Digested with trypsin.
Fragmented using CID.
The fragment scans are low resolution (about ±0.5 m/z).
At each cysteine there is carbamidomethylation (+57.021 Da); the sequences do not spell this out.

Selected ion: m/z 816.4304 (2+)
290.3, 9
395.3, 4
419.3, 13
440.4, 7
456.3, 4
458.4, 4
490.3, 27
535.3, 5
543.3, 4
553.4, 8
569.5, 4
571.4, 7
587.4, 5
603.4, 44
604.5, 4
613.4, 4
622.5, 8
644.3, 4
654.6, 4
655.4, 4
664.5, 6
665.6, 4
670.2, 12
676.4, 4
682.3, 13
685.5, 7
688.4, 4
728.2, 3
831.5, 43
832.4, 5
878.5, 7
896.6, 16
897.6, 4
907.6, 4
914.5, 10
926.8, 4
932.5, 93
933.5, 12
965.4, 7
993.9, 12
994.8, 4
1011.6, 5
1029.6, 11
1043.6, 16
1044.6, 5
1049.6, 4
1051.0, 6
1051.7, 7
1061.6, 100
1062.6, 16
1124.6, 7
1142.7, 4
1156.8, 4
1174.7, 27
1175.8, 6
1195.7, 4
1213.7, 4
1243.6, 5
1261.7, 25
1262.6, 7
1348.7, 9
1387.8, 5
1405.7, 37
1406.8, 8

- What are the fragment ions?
  y_2+ 290.3, y_3+ 419.3, b_5-H2O+ 440.4, y_4+ 490.3, a_6+ 543.3, b_6-H2O+ 553.4, b_6+ 571.4, y_5+ 603.4, y_5+ isotope 604.5, b_7-H2O+ 682.3, y_7+ 831.5, y_7+ isotope 832.4, b_9-H2O+ 896.6, b_9-H2O+ isotope 897.6, y_8-H2O+ or b_9+ 914.5, y_8+ 932.5, y_8+ isotope 933.5, b_10-H2O+ 1011.6, b_10+ 1029.6, y_9-H2O+ 1043.6, y_9+ 1061.6, y_9+ isotope 1062.6, b_11-H2O+ 1124.6, b_11+ 1142.7, y_10+ 1174.7, y_10+ isotope 1175.8, b_12-H2O+ 1195.7, b_12+ 1213.7, y_11-H2O+ 1243.6, y_11+ 1261.7, y_11+ isotope 1262.6, y_12+ 1348.7, y_13-H2O+ 1387.8, y_13+ 1405.7, y_13+ isotope 1406.8

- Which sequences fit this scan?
  #1 LLGSSLETIDLAEDR, probability 99%

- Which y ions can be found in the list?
  y2, y3, y4, y5, y7, y8, y9, y10, y11, y12 and y13.